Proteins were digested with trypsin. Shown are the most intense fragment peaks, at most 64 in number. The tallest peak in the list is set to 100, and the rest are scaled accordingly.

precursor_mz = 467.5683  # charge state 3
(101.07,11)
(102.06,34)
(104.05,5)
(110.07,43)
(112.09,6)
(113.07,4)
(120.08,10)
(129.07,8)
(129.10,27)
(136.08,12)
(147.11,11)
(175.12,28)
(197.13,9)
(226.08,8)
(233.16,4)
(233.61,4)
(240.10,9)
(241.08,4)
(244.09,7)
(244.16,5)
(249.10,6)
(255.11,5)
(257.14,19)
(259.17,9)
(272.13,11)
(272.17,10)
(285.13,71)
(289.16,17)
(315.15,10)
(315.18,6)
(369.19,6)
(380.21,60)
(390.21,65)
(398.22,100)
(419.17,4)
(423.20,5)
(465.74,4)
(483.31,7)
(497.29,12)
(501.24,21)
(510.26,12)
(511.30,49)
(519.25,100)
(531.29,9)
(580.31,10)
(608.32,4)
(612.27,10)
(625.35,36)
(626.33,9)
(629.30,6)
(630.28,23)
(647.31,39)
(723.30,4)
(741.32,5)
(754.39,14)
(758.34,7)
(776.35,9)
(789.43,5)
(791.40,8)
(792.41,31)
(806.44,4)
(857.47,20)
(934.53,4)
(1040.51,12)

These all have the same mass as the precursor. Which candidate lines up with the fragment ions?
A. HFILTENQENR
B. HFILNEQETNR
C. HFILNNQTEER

Answer: B, HFILNEQETNR. Matched b and y ions by option: 5 for A, 11 for B and 6 for C.

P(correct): 0.99
Fragment matches: 398.22 is b3, 519.25 is y4, 285.13 is b2, 390.21 is y3, 380.21 is b3-H2O, 511.30 is b4, 110.07 is imm H, 647.31 is y5, 625.35 is b5, 102.06 is imm E, 175.12 is y1, 630.28 is y5-NH3, 501.24 is y4-H2O, 257.14 is a2, 289.16 is y2, 754.39 is b6, 272.13 is y2-NH3, 120.08 is imm F, 315.15 is y5-H2O(2+), 776.35 is y6, 226.08 is internal NE-H2O, 483.31 is a4, 758.34 is y6-H2O, 244.09 is internal NE, 112.09 is imm R-NH3, 369.19 is b6-NH3(2+), 629.30 is y5-H2O, 608.32 is b5-NH3